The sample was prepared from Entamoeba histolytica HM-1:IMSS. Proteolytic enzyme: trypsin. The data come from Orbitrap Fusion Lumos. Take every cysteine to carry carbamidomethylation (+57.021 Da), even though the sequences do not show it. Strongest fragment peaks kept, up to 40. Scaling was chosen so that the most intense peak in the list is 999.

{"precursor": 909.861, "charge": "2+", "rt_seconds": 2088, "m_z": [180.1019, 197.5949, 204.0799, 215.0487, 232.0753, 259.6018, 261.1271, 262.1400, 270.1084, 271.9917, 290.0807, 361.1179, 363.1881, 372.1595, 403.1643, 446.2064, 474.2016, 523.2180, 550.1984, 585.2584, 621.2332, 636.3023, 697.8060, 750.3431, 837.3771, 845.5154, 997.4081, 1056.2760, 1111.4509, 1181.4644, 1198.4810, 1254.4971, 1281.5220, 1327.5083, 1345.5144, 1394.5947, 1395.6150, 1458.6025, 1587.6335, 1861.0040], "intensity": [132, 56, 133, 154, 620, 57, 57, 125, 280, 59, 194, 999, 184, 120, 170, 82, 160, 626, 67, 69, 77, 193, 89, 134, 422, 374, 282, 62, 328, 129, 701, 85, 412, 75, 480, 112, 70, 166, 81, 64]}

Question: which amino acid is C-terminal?
Lysine, i.e. K.

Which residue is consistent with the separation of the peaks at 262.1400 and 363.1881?
gap=101.0481; residue=threonine (T); residue mass=101.0477

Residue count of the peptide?
The peptide is 15 residues long.

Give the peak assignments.
204.08 [a2+]; 232.08 [b2+]; 261.13 [internal IM[Oxidation]]; 262.14 [y2+]; 290.08 [internal CE]; 361.12 [b3+]; 363.19 [y3+]; 403.16 [internal CEI]; 446.21 [a4+]; 474.20 [b4+]; 523.22 [y4+]; 550.20 [internal CEIM[Oxidation]]; 621.23 [b5+]; 636.30 [y5+]; 750.34 [y6+]; 837.38 [y7+]; 997.41 [y8+]; 1111.45 [y9+]; 1181.46 [y10-NH3+]; 1198.48 [y10+]; 1281.52 [y11-CH4SO+]; 1327.51 [y11-H2O+]; 1345.51 [y11+]; 1394.59 [y12-CH4SO+]; 1458.60 [y12+]; 1587.63 [y13+]

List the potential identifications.
ACEIM[Oxidation]SNCSNICTDK (0.99)

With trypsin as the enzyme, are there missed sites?
No site was missed.

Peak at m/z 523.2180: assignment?
The peak at m/z 523.2180 comes from y4+, that is, the last 4 residues (CTDK), charge 1+.